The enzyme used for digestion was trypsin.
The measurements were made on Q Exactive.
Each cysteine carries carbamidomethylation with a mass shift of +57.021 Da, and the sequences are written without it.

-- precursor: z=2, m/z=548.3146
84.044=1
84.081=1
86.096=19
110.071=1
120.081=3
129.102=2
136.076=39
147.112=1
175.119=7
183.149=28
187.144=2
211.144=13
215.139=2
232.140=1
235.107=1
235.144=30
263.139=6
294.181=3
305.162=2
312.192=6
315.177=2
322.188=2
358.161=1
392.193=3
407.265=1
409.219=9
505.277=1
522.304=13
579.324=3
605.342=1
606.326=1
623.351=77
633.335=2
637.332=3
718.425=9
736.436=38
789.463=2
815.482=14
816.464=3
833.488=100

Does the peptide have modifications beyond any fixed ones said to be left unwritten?
Nope.

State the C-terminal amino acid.
Arginine, R.

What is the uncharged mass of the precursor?
(m/z − 1.00728) × 2 = 1094.615 Da.

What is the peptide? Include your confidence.
VYPLTLSFR
Confidence: 99%

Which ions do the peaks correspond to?
imm L/I = 86.096, imm F = 120.081, imm Y = 136.076, y1 = 175.119, internal PL-28 = 183.149, internal LT-28 = 187.144, internal PL = 211.144, internal LT = 215.139, internal SF = 235.107, a2 = 235.144, b2 = 263.139, internal PLT-18 = 294.181, y2-17 = 305.162, internal PLT = 312.192, y2 = 322.188, y3-17 = 392.193, y3 = 409.219, y4-17 = 505.277, y4 = 522.304, y5-18 = 605.342, y5-17 = 606.326, y5 = 623.351, y6-18 = 718.425, y6 = 736.436, y7-18 = 815.482, y7-17 = 816.464, y7 = 833.488

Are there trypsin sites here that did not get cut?
No, none.

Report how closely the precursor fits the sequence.
The expected m/z is 548.3135, making the error +2.0 ppm.